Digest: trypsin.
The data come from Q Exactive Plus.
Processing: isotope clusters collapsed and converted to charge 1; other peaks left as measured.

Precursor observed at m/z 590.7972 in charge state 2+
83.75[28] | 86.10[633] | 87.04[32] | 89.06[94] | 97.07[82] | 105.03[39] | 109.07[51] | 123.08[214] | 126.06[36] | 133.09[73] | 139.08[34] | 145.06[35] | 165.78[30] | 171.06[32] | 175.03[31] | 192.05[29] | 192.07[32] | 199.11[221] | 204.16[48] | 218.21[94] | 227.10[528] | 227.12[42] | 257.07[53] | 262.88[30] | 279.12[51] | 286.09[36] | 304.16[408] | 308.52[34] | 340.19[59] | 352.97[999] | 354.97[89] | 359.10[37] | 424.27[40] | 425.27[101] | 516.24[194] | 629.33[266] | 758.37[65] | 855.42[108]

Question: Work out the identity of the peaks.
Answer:
86.10: imm(L/I)
304.16: y2
340.19: internal IPE
516.24: y4
629.33: y5
758.37: y6
855.42: y7

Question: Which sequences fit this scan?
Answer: [Gln->pyro-Glu]-QTIPELPDER, almost certain, 98%

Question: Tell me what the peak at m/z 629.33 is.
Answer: The ion y5 accounts for m/z 629.33: the last 5 residues (LPDER), charge 1+.

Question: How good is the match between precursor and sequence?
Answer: Against the calculated m/z of 590.7959, the error is +2.3 ppm.

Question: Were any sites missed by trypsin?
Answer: No missed sites.